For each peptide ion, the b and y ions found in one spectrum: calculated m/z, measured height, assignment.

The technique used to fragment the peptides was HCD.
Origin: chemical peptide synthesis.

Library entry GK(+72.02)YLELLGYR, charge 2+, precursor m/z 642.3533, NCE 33
175.119;14.3 [y1],
258.145;57.0 [b2],
338.182;3.5 [y2],
395.204;20.5 [y3],
421.208;20.2 [b3],
508.288;15.1 [y4],
534.292;1.4 [b4],
621.372;25.4 [y5],
750.414;40.0 [y6],
863.499;55.5 [y7],
1026.562;100.0 [y8]

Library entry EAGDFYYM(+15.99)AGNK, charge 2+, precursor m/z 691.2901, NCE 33
147.113;59.0 [y1],
201.087;21.0 [b2],
258.108;6.2 [b3],
261.156;21.2 [y2],
318.177;34.0 [y3],
373.135;44.3 [b4],
389.214;58.2 [y4],
536.250;37.8 [y5],
699.313;100.0 [y6],
862.376;74.6 [y7],
1009.445;37.3 [y8]

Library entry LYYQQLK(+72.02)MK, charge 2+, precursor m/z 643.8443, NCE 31
147.113;56.8 [y1],
277.155;76.1 [b2],
278.153;42.7 [y2],
296.180;0.7 [y4^2],
424.239;9.6 [y6^2],
440.218;7.0 [b3],
478.269;50.7 [y3],
505.271;1.1 [b7^2],
505.771;4.9 [y7^2],
568.277;1.2 [b4],
587.302;4.1 [y8^2],
591.353;35.9 [y4],
696.335;8.1 [b5],
719.412;44.6 [y5],
847.471;29.1 [y6],
1009.535;0.3 [b7],
1010.534;100.0 [y7],
1173.597;24.5 [y8]

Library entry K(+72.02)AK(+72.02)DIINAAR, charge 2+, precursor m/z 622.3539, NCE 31
175.119;29.5 [y1],
246.156;11.3 [y2],
272.160;48.7 [b2],
317.193;16.2 [y3],
350.697;0.1 [b5^2],
407.239;1.9 [b6^2],
431.236;36.2 [y4],
464.261;0.7 [b7^2],
472.277;60.0 [b3],
486.777;11.8 [y8^2],
522.296;3.4 [y9^2],
544.320;50.5 [y5],
587.304;27.3 [b4],
657.404;50.7 [y6],
700.388;8.4 [b5],
772.431;94.3 [y7],
813.472;2.3 [b6],
927.515;1.3 [b7],
972.547;100.0 [y8],
998.552;0.5 [b8],
1043.584;59.8 [y9]

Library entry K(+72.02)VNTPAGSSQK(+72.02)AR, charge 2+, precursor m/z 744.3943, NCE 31
175.119;69.5 [y1],
246.156;3.4 [y2],
300.192;36.2 [b2],
342.190;0.7 [b6^2],
414.235;37.9 [b3],
446.272;4.5 [y3],
487.257;23.3 [y9^2],
515.282;17.1 [b4],
537.781;0.7 [y10^2],
574.331;3.1 [y4],
644.336;0.6 [y12^2],
661.363;7.3 [y5],
748.395;5.4 [y6],
805.416;13.0 [y7],
876.453;7.8 [y8],
973.506;100.0 [y9],
1042.516;0.7 [b10],
1074.554;12.3 [y10],
1188.597;36.0 [y11],
1287.665;6.1 [y12]

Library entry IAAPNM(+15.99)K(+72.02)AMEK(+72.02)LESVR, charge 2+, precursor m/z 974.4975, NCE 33
175.119;41.9 [y1],
185.128;24.9 [b2],
256.166;7.6 [b3],
274.187;3.8 [y2],
361.219;29.1 [y3],
490.262;20.6 [y4],
603.346;17.8 [y5],
803.462;23.4 [y6],
846.918;12.4 [y13^2],
882.437;4.2 [y14^2],
932.505;100.0 [y7],
1063.545;34.3 [y8],
1134.582;44.0 [y9],
1334.698;20.7 [y10]

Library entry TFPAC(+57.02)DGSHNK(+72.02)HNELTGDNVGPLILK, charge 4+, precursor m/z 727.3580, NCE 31
147.113;88.1 [y1],
187.144;3.0 [y3^2],
249.123;45.1 [b2],
260.197;24.2 [y2],
292.213;4.1 [y5^2],
320.723;3.6 [y6^2],
346.176;5.0 [b3],
373.281;4.4 [y3],
577.244;18.9 [b5],
583.418;10.6 [y5],
594.262;12.8 [b15^3],
640.439;68.2 [y6],
723.308;10.2 [b19^3],
739.508;17.5 [y7],
810.441;8.5 [y15^2],
845.384;5.0 [b23^3],
853.551;3.2 [y8],
854.419;100.0 [y23^3],
967.521;44.8 [y17^2],
968.578;1.4 [y9],
1025.599;15.1 [y10],
1079.566;5.6 [y19^2],
1108.077;6.4 [y20^2],
1126.647;16.8 [y11],
1239.731;1.3 [y12],
1368.773;1.3 [y13]

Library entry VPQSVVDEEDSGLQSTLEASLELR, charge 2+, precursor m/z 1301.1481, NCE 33
175.119;50.4 [y1],
197.128;32.9 [b2],
288.203;63.7 [y2],
325.187;27.2 [b3],
412.219;100.0 [b4],
511.287;71.3 [b5],
530.330;33.3 [y4],
610.356;33.8 [b6],
617.362;52.8 [y5],
688.399;75.1 [y6],
725.383;22.0 [b7],
817.441;39.7 [y7],
930.525;22.6 [y8],
1118.605;77.4 [y10],
1246.664;62.5 [y11],
1416.769;29.8 [y13],
1503.801;96.0 [y14],
1618.828;50.8 [y15],
1747.871;48.9 [y16],
1991.940;40.8 [y18]

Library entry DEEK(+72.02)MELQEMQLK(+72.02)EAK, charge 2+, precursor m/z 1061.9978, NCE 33
147.113;31.3 [y1],
218.150;35.4 [y2],
245.077;58.4 [b2],
347.193;23.1 [y3],
374.119;51.4 [b3],
547.309;100.0 [y4],
574.235;81.3 [b4],
660.393;53.3 [y5],
705.276;20.2 [b5],
788.451;27.2 [y6],
919.492;43.2 [y7],
1048.534;78.5 [y8],
1176.593;82.6 [y9],
1289.677;63.2 [y10],
1418.720;54.9 [y11],
1549.760;58.0 [y12]

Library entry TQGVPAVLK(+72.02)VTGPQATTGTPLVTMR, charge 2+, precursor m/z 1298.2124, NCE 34
175.119;20.1 [y1],
230.114;45.6 [b2],
287.135;55.1 [b3],
306.159;5.4 [y2],
386.203;20.9 [b4],
407.207;16.3 [y3],
506.276;6.1 [y4],
554.293;9.6 [b6],
716.412;40.9 [y6],
874.482;9.9 [y8],
966.562;7.8 [b9],
975.529;15.0 [y9],
1076.577;19.2 [y10],
1147.614;8.8 [y11],
1372.725;54.8 [y13],
1429.747;81.4 [y14],
1530.794;100.0 [y15],
1629.863;50.8 [y16],
1829.979;24.4 [y17],
1943.063;15.7 [y18]

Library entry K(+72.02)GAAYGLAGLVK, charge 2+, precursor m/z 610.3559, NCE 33
147.113;9.6 [y1],
246.181;9.4 [y2],
258.145;28.3 [b2],
329.182;67.0 [b3],
329.218;1.4 [y7^2],
359.265;3.5 [y3],
367.198;0.9 [b7^2],
400.219;12.8 [b4],
402.716;1.1 [b8^2],
410.750;31.2 [y8^2],
416.287;13.5 [y4],
431.227;2.4 [b9^2],
487.324;12.4 [y5],
563.282;2.2 [b5],
600.408;3.8 [y6],
620.304;1.1 [b6],
657.429;29.0 [y7],
733.388;1.8 [b7],
820.493;100.0 [y8],
861.446;3.5 [b9],
891.530;26.8 [y9],
962.567;23.1 [y10],
974.531;1.2 [b10],
1019.588;35.4 [y11]

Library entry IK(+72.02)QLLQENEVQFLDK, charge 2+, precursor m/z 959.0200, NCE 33
147.113;67.7 [y1],
262.140;39.9 [y2],
314.207;32.3 [b2],
442.266;100.0 [b3],
555.350;31.6 [b4],
992.505;60.0 [y8],
1362.690;44.8 [y11],
1475.774;72.6 [y12]

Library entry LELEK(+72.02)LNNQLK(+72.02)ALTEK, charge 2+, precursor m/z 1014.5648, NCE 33
147.113;32.6 [y1],
243.134;100.0 [b2],
276.155;16.4 [y2],
356.218;29.5 [b3],
377.203;57.4 [y3],
485.261;21.5 [b4],
490.287;40.8 [y4],
561.324;87.4 [y5],
685.377;25.5 [b5],
761.440;57.9 [y6],
874.524;32.3 [y7],
1002.583;17.4 [y8],
1116.626;45.1 [y9],
1154.605;11.6 [b9],
1230.669;91.7 [y10],
1343.753;71.9 [y11],
1543.869;20.5 [y12]